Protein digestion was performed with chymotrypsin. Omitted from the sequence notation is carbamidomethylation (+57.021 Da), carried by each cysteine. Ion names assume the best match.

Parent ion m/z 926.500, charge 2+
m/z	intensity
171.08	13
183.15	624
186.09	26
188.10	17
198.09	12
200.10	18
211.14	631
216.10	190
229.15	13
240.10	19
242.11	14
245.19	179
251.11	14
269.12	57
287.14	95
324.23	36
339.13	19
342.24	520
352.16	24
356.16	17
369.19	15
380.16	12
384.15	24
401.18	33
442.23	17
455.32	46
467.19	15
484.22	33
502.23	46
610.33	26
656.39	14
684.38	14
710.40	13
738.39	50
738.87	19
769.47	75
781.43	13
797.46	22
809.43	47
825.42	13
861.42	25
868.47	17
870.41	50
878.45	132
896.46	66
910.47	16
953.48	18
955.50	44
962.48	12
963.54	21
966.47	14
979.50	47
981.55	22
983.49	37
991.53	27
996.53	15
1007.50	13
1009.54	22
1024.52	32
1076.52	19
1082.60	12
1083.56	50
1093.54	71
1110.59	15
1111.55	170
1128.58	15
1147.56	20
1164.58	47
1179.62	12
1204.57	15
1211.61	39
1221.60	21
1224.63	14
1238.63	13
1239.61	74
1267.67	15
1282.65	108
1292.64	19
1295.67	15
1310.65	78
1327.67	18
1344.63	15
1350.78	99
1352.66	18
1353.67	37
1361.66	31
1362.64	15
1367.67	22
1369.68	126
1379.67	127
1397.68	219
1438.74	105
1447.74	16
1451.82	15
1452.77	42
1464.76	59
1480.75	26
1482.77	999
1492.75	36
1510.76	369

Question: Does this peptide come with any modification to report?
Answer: No, none to report.

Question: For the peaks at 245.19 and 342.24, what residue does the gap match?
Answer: The spacing comes out at 97.05. That corresponds to proline (P), residue mass 97.05.

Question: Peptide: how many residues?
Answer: Its length is 17 residues.

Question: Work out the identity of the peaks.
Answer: 188.10 [a2], 198.09 [b2-H2O], 216.10 [b2], 245.19 [y2], 269.12 [b3-H2O], 287.14 [b3], 324.23 [y3-H2O], 342.24 [y3], 369.19 [int(PDR)], 384.15 [b4-NH3], 401.18 [b4], 455.32 [y4], 484.22 [b5-H2O], 502.23 [b5], 610.33 [int(PDRLQ)], 738.39 [int(PDRLQQ)], 870.41 [b8], 955.50 [a9], 966.47 [b9-NH3], 983.49 [b9], 1083.56 [a10], 1093.54 [b10-H2O], 1111.55 [b10], 1211.61 [a11], 1221.60 [b11-H2O], 1239.61 [b11], 1282.65 [a12], 1292.64 [b12-H2O], 1310.65 [b12], 1350.78 [y12], 1369.68 [a13], 1379.67 [b13-H2O], 1397.68 [b13], 1451.82 [y13], 1482.77 [a14], 1492.75 [b14-H2O], 1510.76 [b14]

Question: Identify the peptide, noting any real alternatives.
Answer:
* TNANTPDRLQQASLPLL	0.99

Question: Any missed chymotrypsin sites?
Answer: 2 left uncut: after L9 and L16.